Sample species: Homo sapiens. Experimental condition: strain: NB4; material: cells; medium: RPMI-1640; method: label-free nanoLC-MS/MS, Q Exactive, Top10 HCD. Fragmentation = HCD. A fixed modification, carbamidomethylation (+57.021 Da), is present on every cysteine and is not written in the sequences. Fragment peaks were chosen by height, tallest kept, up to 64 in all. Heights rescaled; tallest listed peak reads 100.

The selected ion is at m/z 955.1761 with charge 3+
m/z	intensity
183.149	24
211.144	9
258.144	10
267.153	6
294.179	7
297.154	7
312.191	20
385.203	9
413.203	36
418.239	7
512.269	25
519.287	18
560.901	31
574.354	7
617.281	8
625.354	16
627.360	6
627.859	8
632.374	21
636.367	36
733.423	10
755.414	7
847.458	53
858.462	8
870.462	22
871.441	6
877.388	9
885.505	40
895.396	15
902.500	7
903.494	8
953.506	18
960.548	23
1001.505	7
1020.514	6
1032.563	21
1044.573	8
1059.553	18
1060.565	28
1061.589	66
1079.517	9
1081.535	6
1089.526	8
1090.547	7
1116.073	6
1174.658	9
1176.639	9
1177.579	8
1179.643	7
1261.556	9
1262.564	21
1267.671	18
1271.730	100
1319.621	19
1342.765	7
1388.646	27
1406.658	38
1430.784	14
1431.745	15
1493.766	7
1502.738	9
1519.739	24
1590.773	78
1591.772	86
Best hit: [+42.0106]-QSTLVIAEHANDSLAPITLNTITAATR [0.90]
PTMs: acetylation on the N-terminus
Formula: C123H207N35O43
Bonds covered: 11 of 26
Organism: Homo sapiens
Stretches of unproven order: Q1-I6, A7-L14, A24-R27
Fragment annotation:
183.149	24	?
211.144	9	?
258.144	10	?
267.153	6	?
294.179	7	int PIT-H2O
297.154	7	?
312.191	20	int PIT
385.203	9	?
413.203	36	?
418.239	7	y(4)
512.269	25	?
519.287	18	y(5)
560.901	31	?
574.354	7	?
617.281	8	?
625.354	16	?
627.360	6	y(12)-H2O++
627.859	8	y(12)-NH3++
632.374	21	y(6)
636.367	36	y(12)++
733.423	10	y(7)
755.414	7	?
847.458	53	y(8)
858.462	8	?
870.462	22	?
871.441	6	?
877.388	9	?
885.505	40	?
895.396	15	?
902.500	7	?
903.494	8	?
953.506	18	?
960.548	23	y(9)
1001.505	7	?
1020.514	6	?
1032.563	21	?
1044.573	8	y(10)-NH3
1059.553	18	?
1060.565	28	?
1061.589	66	y(10)
1079.517	9	?
1081.535	6	?
1089.526	8	?
1090.547	7	y(21)++
1116.073	6	?
1174.658	9	y(11)
1176.639	9	?
1177.579	8	?
1179.643	7	?
1261.556	9	?
1262.564	21	?
1267.671	18	?
1271.730	100	y(12)
1319.621	19	?
1342.765	7	y(13)
1388.646	27	?
1406.658	38	?
1430.784	14	?
1431.745	15	?
1493.766	7	?
1502.738	9	?
1519.739	24	?
1590.773	78	?
1591.772	86	?